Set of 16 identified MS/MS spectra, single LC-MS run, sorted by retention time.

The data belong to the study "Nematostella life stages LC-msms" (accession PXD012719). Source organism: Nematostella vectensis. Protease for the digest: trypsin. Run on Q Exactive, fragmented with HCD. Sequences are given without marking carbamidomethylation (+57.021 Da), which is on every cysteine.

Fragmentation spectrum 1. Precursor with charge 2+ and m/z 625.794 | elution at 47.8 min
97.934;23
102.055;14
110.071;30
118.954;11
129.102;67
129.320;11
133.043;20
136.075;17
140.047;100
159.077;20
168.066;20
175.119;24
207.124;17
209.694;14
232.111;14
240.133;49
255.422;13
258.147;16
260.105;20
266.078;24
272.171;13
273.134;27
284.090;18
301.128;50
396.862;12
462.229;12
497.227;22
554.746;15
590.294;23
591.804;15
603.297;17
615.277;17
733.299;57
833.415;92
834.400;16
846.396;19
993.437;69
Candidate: GTVCGSVQATDR (0.99)
Backbone bonds with an ion: 6 of 11
Taxon: Nematostella vectensis
Ions assigned: 175.12 y1+, 462.23 y4+, 590.29 y5+, 833.42 y8+, 993.44 y9+, 497.23 y9++, 159.08 b2+, 258.15 b3+, 240.13 b3-H2O+, 133.04 imm. C(cam)

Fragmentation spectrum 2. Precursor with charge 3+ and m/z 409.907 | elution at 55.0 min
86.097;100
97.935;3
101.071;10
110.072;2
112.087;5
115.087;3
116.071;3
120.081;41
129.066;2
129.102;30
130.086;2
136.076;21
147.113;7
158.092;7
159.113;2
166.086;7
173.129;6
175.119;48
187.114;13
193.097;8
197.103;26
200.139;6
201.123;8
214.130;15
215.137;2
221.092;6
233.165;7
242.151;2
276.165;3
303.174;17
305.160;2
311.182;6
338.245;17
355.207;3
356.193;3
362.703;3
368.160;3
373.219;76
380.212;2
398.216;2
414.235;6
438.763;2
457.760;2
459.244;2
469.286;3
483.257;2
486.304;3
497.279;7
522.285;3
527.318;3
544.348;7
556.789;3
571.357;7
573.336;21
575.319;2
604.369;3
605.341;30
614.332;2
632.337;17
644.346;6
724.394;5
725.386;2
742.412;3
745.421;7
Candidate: AKVDLQSLPTR (0.99)
Backbone bonds with an ion: 8 of 10
Taxon: Nematostella vectensis
Ions assigned: 175.12 y1+, 276.17 y2+, 373.22 y3+, 187.11 y3++, 486.30 y4+, 573.34 y5+, 200.14 b2+, 414.24 b4+, 527.32 b5+, 742.41 b7+, 158.09 y1-NH3+, 355.21 y3-H2O+, 356.19 y3-NH3+, 724.39 b7-H2O+, 725.39 b7-NH3+, 362.70 b7-H2O++, 173.13 internal-SL-CO, 201.12 internal-SL, 242.15 internal-LQ, 86.10 imm. L/I, 101.07 imm. Q, 112.09 imm. R-NH3

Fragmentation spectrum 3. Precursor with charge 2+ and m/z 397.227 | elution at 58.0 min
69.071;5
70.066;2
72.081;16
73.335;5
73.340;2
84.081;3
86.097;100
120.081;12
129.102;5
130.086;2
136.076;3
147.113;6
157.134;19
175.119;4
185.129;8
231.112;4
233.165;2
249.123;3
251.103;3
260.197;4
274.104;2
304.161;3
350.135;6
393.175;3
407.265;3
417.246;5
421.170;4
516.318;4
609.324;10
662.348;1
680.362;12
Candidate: IASDFIK (0.99)
Backbone bonds with an ion: 5 of 6
Ions assigned: 147.11 y1+, 260.20 y2+, 407.27 y3+, 609.32 y5+, 680.36 y6+, 185.13 b2+, 129.10 y1-H2O+, 130.09 y1-NH3+, 662.35 y6-H2O+, 157.13 a2+, 274.10 internal-ASD, 350.14 internal-SDF, 421.17 internal-ASDF, 84.08 imm. K-NH3, 86.10 imm. L/I, 120.08 imm. F

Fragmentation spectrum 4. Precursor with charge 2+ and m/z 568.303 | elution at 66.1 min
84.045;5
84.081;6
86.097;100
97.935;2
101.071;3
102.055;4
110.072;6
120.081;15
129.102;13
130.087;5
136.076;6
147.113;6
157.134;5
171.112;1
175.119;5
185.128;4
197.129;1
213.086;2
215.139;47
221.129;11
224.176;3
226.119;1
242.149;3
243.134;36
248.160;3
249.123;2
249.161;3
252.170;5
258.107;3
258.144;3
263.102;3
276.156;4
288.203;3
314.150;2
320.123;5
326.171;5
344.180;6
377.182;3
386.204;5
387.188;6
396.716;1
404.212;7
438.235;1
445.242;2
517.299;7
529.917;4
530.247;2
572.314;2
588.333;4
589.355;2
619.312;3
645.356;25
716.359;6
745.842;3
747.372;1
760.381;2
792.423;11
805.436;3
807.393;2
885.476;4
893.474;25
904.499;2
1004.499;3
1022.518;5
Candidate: IETFGAIQEK (0.99)
Backbone bonds with an ion: 9 of 9
Taxon: Nematostella vectensis
Ions assigned: 147.11 y1+, 276.16 y2+, 404.21 y3+, 517.30 y4+, 588.33 y5+, 645.36 y6+, 792.42 y7+, 396.72 y7++, 893.47 y8+, 1022.52 y9+, 243.13 b2+, 344.18 b3+, 619.31 b6+, 129.10 y1-H2O+, 130.09 y1-NH3+, 258.14 y2-H2O+, 386.20 y3-H2O+, 387.19 y3-NH3+, 438.24 y8-H2O++, 1004.50 y9-H2O+, 326.17 b3-H2O+, 215.14 a2+, 157.13 internal-AI-CO, 185.13 internal-AI, 221.13 internal-TF-CO, 242.15 internal-IQ, 249.12 internal-TF, 258.11 internal-QE, 377.18 internal-TFGA, 84.05 imm. E-H2O, 84.08 imm. K-NH3, 86.10 imm. L/I, 101.07 imm. Q, 102.06 imm. E, 120.08 imm. F

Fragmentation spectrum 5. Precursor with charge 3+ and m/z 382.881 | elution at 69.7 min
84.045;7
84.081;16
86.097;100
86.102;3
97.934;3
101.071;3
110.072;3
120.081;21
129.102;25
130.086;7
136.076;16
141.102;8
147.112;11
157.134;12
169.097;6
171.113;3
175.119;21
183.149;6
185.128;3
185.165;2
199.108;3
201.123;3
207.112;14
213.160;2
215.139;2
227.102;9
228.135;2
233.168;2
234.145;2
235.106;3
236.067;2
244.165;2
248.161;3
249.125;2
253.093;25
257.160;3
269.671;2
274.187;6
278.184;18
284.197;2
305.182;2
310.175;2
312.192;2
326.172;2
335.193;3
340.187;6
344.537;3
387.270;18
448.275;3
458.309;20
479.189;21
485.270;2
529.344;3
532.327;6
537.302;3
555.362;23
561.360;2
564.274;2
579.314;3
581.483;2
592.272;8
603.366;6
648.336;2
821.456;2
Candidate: DHPEIPALVR (0.99)
Backbone bonds with an ion: 8 of 9
Taxon: Nematostella vectensis
Ions assigned: 175.12 y1+, 274.19 y2+, 387.27 y3+, 458.31 y4+, 555.36 y5+, 278.18 y5++, 344.54 y9+++, 253.09 b2+, 479.19 b4+, 592.27 b5+, 257.16 y2-NH3+, 269.67 y5-NH3++, 564.27 a5+, 141.10 internal-PA-CO, 157.13 internal-AL-CO, 169.10 internal-PA, 185.13 internal-AL, 185.17 internal-LV-CO, 199.11 internal-PE-CO, 213.16 internal-LV, 227.10 internal-PE, 284.20 internal-ALV, 340.19 internal-PEI, 84.05 imm. E-H2O, 86.10 imm. L/I, 110.07 imm. H

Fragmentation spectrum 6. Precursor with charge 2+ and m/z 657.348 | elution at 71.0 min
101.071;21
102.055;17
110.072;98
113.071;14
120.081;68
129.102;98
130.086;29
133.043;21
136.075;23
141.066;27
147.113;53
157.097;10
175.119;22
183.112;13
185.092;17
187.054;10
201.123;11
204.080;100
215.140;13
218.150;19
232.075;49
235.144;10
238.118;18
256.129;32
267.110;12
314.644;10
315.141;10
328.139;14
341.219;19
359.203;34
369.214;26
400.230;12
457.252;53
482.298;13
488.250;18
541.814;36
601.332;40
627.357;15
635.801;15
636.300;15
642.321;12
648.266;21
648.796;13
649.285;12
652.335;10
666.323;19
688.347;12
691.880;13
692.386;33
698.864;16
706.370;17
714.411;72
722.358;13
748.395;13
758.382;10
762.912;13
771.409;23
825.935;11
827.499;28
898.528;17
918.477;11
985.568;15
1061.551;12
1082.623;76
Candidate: CAPSAIIIEPSR (0.99)
Backbone bonds with an ion: 9 of 11
Taxon: Nematostella vectensis
Ions assigned: 175.12 y1+, 359.20 y3+, 488.25 y4+, 601.33 y5+, 714.41 y6+, 827.50 y7+, 898.53 y8+, 985.57 y9+, 1082.62 y10+, 541.81 y10++, 232.08 b2+, 133.04 a1+, 204.08 a2+, 238.12 internal-APS-H2O, 256.13 internal-APS, 369.21 internal-PSAI, 482.30 internal-PSAII, 102.06 imm. E

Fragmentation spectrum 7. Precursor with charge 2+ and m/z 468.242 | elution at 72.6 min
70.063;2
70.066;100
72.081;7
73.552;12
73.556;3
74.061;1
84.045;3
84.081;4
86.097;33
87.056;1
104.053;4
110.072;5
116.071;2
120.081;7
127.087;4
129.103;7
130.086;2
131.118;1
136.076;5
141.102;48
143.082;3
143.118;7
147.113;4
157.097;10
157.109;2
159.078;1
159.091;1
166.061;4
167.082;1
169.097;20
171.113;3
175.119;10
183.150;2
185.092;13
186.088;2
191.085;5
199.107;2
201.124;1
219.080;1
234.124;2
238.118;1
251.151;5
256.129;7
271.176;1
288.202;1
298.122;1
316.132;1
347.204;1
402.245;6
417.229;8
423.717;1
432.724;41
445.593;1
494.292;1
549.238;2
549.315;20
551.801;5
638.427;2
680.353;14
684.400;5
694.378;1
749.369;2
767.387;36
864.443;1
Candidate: APSMFNIR (0.99)
Backbone bonds with an ion: 7 of 7
Taxon: Nematostella vectensis
Ions assigned: 175.12 y1+, 288.20 y2+, 402.25 y3+, 549.32 y4+, 680.35 y5+, 767.39 y6+, 864.44 y7+, 432.72 y7++, 169.10 b2+, 256.13 b3+, 157.11 y1-H2O+, 271.18 y2-NH3+, 749.37 y6-H2O+, 423.72 y7-H2O++, 238.12 b3-H2O+, 141.10 a2+, 157.10 internal-PS-CO, 167.08 internal-PS-H2O, 185.09 internal-PS, 191.09 internal-SM-CO, 219.08 internal-SM, 298.12 internal-PSM-H2O, 316.13 internal-PSM, 70.07 imm. P, 86.10 imm. L/I, 87.06 imm. N, 104.05 imm. M, 120.08 imm. F

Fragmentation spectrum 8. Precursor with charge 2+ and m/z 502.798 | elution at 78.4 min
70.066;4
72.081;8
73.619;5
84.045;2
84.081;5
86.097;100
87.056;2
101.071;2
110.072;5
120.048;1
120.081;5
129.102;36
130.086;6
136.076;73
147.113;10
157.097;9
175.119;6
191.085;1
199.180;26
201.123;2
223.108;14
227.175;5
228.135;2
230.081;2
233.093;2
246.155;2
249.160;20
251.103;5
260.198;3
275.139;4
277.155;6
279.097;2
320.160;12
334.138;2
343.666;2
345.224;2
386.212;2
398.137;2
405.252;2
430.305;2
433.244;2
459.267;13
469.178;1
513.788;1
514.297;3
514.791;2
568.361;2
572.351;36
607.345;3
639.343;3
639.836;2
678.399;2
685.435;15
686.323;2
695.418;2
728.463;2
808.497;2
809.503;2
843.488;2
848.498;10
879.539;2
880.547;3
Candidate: GVYILNVAR (0.99)
Backbone bonds with an ion: 7 of 8
Taxon: Nematostella vectensis
Ions assigned: 175.12 y1+, 246.16 y2+, 345.22 y3+, 459.27 y4+, 572.35 y5+, 685.44 y6+, 848.50 y7+, 157.10 b2+, 320.16 b3+, 433.24 b4+, 129.10 a2+, 405.25 a4+, 199.18 internal-IL-CO, 227.18 internal-IL, 228.14 internal-LN, 249.16 internal-YI-CO, 277.16 internal-YI, 72.08 imm. V, 86.10 imm. L/I, 87.06 imm. N, 136.08 imm. Y

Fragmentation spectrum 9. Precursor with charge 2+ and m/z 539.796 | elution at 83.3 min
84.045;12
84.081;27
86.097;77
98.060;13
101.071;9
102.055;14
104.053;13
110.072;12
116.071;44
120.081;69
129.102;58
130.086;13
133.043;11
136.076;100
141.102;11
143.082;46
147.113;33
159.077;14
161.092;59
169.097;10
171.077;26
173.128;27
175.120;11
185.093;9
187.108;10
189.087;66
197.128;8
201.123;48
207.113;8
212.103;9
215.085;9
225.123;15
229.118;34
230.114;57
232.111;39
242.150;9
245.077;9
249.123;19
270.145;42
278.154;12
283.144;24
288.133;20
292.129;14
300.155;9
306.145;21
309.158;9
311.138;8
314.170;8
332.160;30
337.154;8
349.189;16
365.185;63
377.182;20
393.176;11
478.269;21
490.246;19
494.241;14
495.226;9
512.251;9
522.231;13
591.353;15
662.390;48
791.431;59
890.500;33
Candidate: STVEALISMK (0.99)
Backbone bonds with an ion: 8 of 9
Taxon: Nematostella vectensis
Ions assigned: 147.11 y1+, 278.15 y2+, 365.19 y3+, 478.27 y4+, 591.35 y5+, 662.39 y6+, 791.43 y7+, 890.50 y8+, 189.09 b2+, 129.10 y1-H2O+, 130.09 y1-NH3+, 171.08 b2-H2O+, 270.15 b3-H2O+, 161.09 a2+, 300.16 internal-VEA, 314.17 internal-EAL, 84.05 imm. E-H2O, 84.08 imm. K-NH3, 86.10 imm. L/I, 102.06 imm. E, 104.05 imm. M

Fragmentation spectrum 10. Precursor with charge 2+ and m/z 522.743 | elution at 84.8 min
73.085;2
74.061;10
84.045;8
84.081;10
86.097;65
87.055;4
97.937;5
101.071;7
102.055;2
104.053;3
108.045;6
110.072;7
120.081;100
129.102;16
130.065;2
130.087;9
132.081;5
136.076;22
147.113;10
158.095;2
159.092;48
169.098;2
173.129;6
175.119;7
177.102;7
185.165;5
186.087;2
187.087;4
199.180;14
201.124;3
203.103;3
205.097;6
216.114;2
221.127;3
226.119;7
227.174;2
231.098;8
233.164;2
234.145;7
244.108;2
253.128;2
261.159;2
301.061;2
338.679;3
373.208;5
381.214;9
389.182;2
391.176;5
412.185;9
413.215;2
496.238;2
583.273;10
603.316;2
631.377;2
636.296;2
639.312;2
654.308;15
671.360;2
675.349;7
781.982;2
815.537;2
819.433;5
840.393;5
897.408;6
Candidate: FGWASDFSK (0.99)
Backbone bonds with an ion: 8 of 8
Taxon: Nematostella vectensis
Ions assigned: 147.11 y1+, 234.15 y2+, 381.21 y3+, 496.24 y4+, 583.27 y5+, 654.31 y6+, 840.39 y7+, 897.41 y8+, 205.10 b2+, 391.18 b3+, 129.10 y1-H2O+, 130.09 y1-NH3+, 636.30 y6-H2O+, 412.19 y7-NH3++, 187.09 b2-H2O+, 177.10 a2+, 216.11 internal-GW-CO, 244.11 internal-GW, 84.08 imm. K-NH3, 120.08 imm. F, 159.09 imm. W

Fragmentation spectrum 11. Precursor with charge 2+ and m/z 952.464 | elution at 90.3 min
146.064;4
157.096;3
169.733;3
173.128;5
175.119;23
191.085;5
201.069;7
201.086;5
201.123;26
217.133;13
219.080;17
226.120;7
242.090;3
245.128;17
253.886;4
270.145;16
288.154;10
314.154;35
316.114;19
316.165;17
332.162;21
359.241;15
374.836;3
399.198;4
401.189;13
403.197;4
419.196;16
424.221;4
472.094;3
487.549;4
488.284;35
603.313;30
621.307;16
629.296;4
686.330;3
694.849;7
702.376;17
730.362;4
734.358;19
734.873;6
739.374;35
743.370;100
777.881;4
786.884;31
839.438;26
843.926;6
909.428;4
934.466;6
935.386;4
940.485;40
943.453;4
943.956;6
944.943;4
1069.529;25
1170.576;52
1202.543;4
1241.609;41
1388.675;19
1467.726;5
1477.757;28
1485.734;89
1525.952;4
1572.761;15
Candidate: MSLSPFATETHVDEALR (0.99)
Backbone bonds with an ion: 14 of 16
Taxon: Nematostella vectensis
Ions assigned: 175.12 y1+, 359.24 y3+, 488.28 y4+, 603.31 y5+, 702.38 y6+, 839.44 y7+, 940.49 y8+, 1069.53 y9+, 1170.58 y10+, 1241.61 y11+, 621.31 y11++, 1388.68 y12+, 694.85 y12++, 1485.73 y13+, 743.37 y13++, 1572.76 y14+, 786.88 y14++, 219.08 b2+, 332.16 b3+, 419.20 b4+, 734.36 b7+, 1202.54 b11+, 686.33 y12-NH3++, 1467.73 y13-H2O+, 777.88 y14-H2O++, 201.07 b2-H2O+, 314.15 b3-H2O+, 401.19 b4-H2O+, 191.09 a2+, 943.45 p-H2O++, 943.96 p-NH3++, 173.13 internal-SL-CO, 201.09 internal-EA, 201.12 internal-SL, 217.13 internal-PF-CO, 245.13 internal-PF, 270.15 internal-SLS-H2O, 288.15 internal-SLS, 316.11 internal-DEA, 316.17 internal-PFA, 403.20 internal-SPFA

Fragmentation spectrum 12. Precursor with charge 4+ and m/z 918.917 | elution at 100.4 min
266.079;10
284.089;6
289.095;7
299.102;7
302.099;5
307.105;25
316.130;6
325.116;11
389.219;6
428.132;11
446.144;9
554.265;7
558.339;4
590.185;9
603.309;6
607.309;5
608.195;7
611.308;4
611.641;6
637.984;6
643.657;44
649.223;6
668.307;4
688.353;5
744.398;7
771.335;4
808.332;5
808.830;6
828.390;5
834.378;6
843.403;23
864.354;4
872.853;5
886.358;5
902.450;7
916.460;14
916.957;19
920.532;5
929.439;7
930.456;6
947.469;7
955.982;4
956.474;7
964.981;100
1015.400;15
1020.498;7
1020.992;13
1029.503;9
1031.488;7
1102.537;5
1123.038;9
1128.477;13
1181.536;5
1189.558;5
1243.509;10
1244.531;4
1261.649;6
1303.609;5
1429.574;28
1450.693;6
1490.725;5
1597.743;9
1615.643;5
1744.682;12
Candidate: KPEDWDDEIDGEWEPPMIDNPEYKGEWKPK (0.90)
Backbone bonds with an ion: 14 of 29
Taxon: Nematostella vectensis
Ions assigned: 558.34 y4+, 744.40 y6+, 1261.65 y10+, 688.35 y11++, 1490.73 y12+, 916.46 y15++, 611.31 y15+++, 964.98 y16++, 643.66 y16+++, 1029.50 y17++, 771.34 b6+, 886.36 b7+, 1015.40 b8+, 1128.48 b9+, 1243.51 b10+, 1429.57 b12+, 1615.64 b13+, 808.33 b13++, 1744.68 b14+, 872.85 b14++, 955.98 y16-H2O++, 956.47 y16-NH3++, 1020.50 y17-H2O++, 1020.99 y17-NH3++, 284.09 internal-DGE-H2O, 302.10 internal-DGE, 316.13 internal-EW, 554.27 internal-PPMID, 668.31 internal-PPMIDN, 611.64 y15+++ iso1, 808.83 b13++ iso1, 916.96 y15++ iso1

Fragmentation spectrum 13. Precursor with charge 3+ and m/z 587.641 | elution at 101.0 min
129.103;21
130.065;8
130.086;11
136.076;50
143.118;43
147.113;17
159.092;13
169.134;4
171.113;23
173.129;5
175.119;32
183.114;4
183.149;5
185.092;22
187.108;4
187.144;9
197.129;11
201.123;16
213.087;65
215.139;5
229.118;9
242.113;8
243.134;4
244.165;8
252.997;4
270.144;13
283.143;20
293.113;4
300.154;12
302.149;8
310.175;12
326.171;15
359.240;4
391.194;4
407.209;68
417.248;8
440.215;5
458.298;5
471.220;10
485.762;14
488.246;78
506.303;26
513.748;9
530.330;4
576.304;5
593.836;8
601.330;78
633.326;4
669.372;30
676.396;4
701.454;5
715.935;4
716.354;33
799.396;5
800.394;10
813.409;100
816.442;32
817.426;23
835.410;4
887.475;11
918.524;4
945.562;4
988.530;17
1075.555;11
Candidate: AVEYLTTGIPDLPSER (0.99)
Backbone bonds with an ion: 10 of 15
Taxon: Nematostella vectensis
Ions assigned: 175.12 y1+, 391.19 y3+, 488.25 y4+, 601.33 y5+, 716.35 y6+, 813.41 y7+, 407.21 y7++, 171.11 b2+, 300.15 b3+, 576.30 b5+, 835.41 b8+, 471.22 y4-NH3+, 143.12 a2+, 185.09 internal-PS, 187.14 internal-LT-CO, 197.13 internal-LT-H2O, 201.12 internal-VE-CO, 213.09 internal-PD, 215.14 internal-LT, 229.12 internal-VE, 293.11 internal-EY, 326.17 internal-IPD, 136.08 imm. Y

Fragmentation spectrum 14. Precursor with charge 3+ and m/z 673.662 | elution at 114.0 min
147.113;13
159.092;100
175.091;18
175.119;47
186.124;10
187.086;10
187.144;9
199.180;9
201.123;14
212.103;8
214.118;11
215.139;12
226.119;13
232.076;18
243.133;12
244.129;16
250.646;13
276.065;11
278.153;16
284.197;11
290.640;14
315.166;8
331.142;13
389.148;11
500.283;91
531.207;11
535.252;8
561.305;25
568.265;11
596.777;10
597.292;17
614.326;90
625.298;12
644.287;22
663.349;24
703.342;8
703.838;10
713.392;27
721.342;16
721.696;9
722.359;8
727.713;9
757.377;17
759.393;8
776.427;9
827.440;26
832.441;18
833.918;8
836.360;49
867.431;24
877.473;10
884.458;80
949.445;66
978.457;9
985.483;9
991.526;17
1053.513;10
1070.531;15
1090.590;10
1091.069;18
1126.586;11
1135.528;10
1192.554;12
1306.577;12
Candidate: KGDFICDLWGNVNPIDR (0.99)
Backbone bonds with an ion: 11 of 16
Taxon: Nematostella vectensis
Ions assigned: 175.12 y1+, 500.28 y4+, 250.65 y4++, 614.33 y5+, 713.39 y6+, 827.44 y7+, 884.46 y8+, 1070.53 y9+, 186.12 b2+, 561.31 b5+, 721.34 b6+, 836.36 b7+, 949.45 b8+, 1135.53 b9+, 568.27 b9++, 1192.55 b10+, 596.78 b10++, 1306.58 b11+, 703.34 b12++, 597.29 y5-NH3+, 867.43 y8-NH3+, 1053.51 y9-NH3+, 212.10 internal-NP, 214.12 internal-NV, 276.07 internal-CD, 389.15 internal-ICD, 159.09 imm. W, 703.84 b12++ iso1

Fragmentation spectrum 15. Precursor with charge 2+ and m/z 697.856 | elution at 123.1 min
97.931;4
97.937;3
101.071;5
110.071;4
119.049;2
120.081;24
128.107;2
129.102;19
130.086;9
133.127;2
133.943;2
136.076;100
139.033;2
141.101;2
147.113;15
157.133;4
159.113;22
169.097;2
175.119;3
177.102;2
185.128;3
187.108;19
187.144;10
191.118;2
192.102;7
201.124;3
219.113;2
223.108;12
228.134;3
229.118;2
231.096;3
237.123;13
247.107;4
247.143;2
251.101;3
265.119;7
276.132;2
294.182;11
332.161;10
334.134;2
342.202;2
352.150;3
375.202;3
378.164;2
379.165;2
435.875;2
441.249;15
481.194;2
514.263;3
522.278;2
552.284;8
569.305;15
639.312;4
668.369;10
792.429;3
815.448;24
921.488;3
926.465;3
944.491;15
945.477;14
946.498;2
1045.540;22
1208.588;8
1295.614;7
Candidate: VSYTEFVQFFK (0.99)
Backbone bonds with an ion: 10 of 10
Taxon: Nematostella vectensis
Ions assigned: 147.11 y1+, 294.18 y2+, 441.25 y3+, 569.31 y4+, 668.37 y5+, 815.45 y6+, 944.49 y7+, 1045.54 y8+, 1208.59 y9+, 1295.61 y10+, 187.11 b2+, 129.10 y1-H2O+, 130.09 y1-NH3+, 552.28 y4-NH3+, 926.47 y7-H2O+, 514.26 y8-H2O++, 639.31 y10-H2O++, 169.10 b2-H2O+, 332.16 b3-H2O+, 159.11 a2+, 223.11 internal-SY-CO, 228.13 internal-VQ, 231.10 internal-TE, 237.12 internal-YT-CO, 247.11 internal-YT-H2O, 247.14 internal-FV, 251.10 internal-SY, 265.12 internal-YT, 276.13 internal-QF, 352.15 internal-SYT, 375.20 internal-FVQ, 378.16 internal-TEF, 481.19 internal-SYTE, 101.07 imm. Q, 120.08 imm. F, 136.08 imm. Y

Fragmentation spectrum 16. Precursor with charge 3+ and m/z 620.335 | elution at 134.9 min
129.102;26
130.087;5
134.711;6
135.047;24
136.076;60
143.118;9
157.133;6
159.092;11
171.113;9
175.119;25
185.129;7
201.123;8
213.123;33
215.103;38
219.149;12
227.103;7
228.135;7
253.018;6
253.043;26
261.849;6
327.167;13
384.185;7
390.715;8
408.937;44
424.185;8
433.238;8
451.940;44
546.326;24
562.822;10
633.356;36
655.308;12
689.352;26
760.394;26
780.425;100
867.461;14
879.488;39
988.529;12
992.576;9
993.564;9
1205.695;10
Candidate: (ac)-AVDPTQGGVLVFSLNTAK (0.90)
Backbone bonds with an ion: 8 of 17
Taxon: Nematostella vectensis
Ions assigned: 433.24 y4+, 546.33 y5+, 633.36 y6+, 780.43 y7+, 390.72 y7++, 879.49 y8+, 992.58 y9+, 1205.70 y12+, 213.12 b2+, 129.10 y1-H2O+, 130.09 y1-NH3+, 201.12 y2-NH3+, 185.13 a2+, 327.17 internal-PTQ, 384.19 internal-PTQG